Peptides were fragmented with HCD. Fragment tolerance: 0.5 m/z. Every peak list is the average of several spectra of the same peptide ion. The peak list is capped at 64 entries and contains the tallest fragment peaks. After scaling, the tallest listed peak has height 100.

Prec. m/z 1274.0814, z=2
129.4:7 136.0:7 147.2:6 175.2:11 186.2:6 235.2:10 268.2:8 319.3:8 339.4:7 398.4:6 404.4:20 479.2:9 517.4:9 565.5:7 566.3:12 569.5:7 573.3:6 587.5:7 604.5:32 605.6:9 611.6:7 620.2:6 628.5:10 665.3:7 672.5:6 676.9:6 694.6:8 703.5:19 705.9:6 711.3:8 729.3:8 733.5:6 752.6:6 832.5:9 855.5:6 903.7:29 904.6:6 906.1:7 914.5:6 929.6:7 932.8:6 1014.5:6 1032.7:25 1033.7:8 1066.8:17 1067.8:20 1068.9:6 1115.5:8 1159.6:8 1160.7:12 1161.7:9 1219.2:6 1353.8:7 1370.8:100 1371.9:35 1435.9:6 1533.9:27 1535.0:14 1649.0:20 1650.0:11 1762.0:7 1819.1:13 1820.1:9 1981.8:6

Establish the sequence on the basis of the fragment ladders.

From precursor m/z 1274.0814 and charge 2+, the neutral mass comes to 2546.148 Da.

y series from the C-terminal end, starting value H2O + H+ (19.018):
y1 175.2: +156.2 = R
y? 404.4: +229.2 = possibly D + N, or K/Q + T
y? 517.4: +113.0 = L/I
y? 604.5: +87.1 = S
y? 703.5: +99.0 = V
y? 832.5: +129.0 = E
y? 903.7: +71.2 = A
y? 1032.7: +129.0 = E
y? 1160.7: +128.0 = K/Q
y? 1370.8: +210.1 = possibly L/I + P
y? 1533.9: +163.1 = Y
y? 1649.0: +115.1 = D
y? 1762.0: +113.0 = L/I
y? 1819.1: +57.1 = G
Last y -> MH+ (whole peptide): 728.1 = a stretch of undetermined residues

b ladder (N-terminus first), start = proton (1.007):
b? 235.2: +234.2 = a stretch of undetermined residues
b? 479.2: +244.0 = possibly D + E, or F + P, or L/I + M, or M(+15.99) + P
b? 566.3: +87.1 = S
b? 729.3: +163.0 = Y
b? 1014.5: +285.2 = possibly E + R, or V + W

What the steps support is [234.2 Da][244.0 Da]SYGLDY[210.1 Da](K/Q)EAEVSL[229.2 Da]R; they leave the rest open. L = Leu or Ile.

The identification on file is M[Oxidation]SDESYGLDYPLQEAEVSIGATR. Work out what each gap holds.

The gap of 234.2 is M[Oxidation]S, calculated 234.067.
The gap of 244.0 is DE, calculated 244.070.
The gap of 210.1 is PL, calculated 210.137.
The gap of 229.2 is GAT, calculated 229.106.
The peptide's calculated mass is 2546.148 Da.

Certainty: confident, 99%
Labelled peaks: 1370.8 (y_13); 1371.9 (y_13+i); 604.5 (y_6); 903.7 (y_9); 1533.9 (y_14); 1032.7 (y_10); 404.4 (y_4); 1649.0 (y_15); 703.5 (y_7); 1535.0 (y_14+i); 1819.1 (y_17); 566.3 (b_5); 1160.7 (y_11); 175.2 (y_1); 1650.0 (y_15+i); 628.5 (y_12-H2O²⁺); 235.2 (b_2); 1820.1 (y_17+i); 479.2 (b_4); 605.6 (y_6+i); 517.4 (y_5); 832.5 (y_8); 1161.7 (y_11+i); 729.3 (b_6); 1159.6 (b_10-H2O); 711.3 (b_6-H2O); 1033.7 (y_10+i); 1762.0 (y_16); 587.5 (y_6-NH3); 1353.8 (y_13-NH3); 904.6 (y_9+i); 1014.5 (b_9)